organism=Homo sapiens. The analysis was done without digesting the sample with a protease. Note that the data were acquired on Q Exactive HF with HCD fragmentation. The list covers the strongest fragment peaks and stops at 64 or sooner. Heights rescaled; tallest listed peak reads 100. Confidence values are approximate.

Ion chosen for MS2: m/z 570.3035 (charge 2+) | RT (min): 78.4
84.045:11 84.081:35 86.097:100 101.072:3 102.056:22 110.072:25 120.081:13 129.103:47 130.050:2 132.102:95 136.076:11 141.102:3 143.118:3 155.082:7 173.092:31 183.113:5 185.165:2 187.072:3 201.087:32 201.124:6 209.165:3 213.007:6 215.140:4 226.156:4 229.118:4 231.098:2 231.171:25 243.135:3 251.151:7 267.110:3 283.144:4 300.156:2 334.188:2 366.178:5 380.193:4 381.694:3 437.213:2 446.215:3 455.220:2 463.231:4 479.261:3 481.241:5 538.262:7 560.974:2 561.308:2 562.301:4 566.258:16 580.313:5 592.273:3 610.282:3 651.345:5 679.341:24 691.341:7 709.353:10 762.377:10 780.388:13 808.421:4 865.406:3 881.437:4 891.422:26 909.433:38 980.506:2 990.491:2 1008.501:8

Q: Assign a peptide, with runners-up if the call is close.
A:
  AEVEHLTEVL | 98%

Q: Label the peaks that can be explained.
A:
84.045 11 imm(E-H2O)
84.081 35 none
86.097 100 imm(L/I)
101.072 3 none
102.056 22 imm(E)
110.072 25 imm(H)
120.081 13 none
129.103 47 none
130.050 2 none
132.102 95 y1
136.076 11 none
141.102 3 none
143.118 3 none
155.082 7 none
173.092 31 a2
183.113 5 none
185.165 2 none
187.072 3 none
201.087 32 b2
201.124 6 int. EV-CO
209.165 3 none
213.007 6 none
215.140 4 int. LT
226.156 4 none
229.118 4 int. EV
231.098 2 int. TE
231.171 25 y2
243.135 3 none
251.151 7 int. HL
267.110 3 int. EH
283.144 4 none
300.156 2 b3
334.188 2 none
366.178 5 int. VEH
380.193 4 int. EHL
381.694 3 b7-H2O 2+
437.213 2 none
446.215 3 b8-H2O 2+
455.220 2 b8 2+
463.231 4 none
479.261 3 int. VEHL
481.241 5 int. EHLT
538.262 7 a5
560.974 2 none
561.308 2 none
562.301 4 none
566.258 16 b5
580.313 5 none
592.273 3 none
610.282 3 none
651.345 5 a6
679.341 24 b6
691.341 7 none
709.353 10 none
762.377 10 b7-H2O
780.388 13 b7
808.421 4 none
865.406 3 none
881.437 4 a8
891.422 26 b8-H2O
909.433 38 b8
980.506 2 a9
990.491 2 b9-H2O
1008.501 8 b9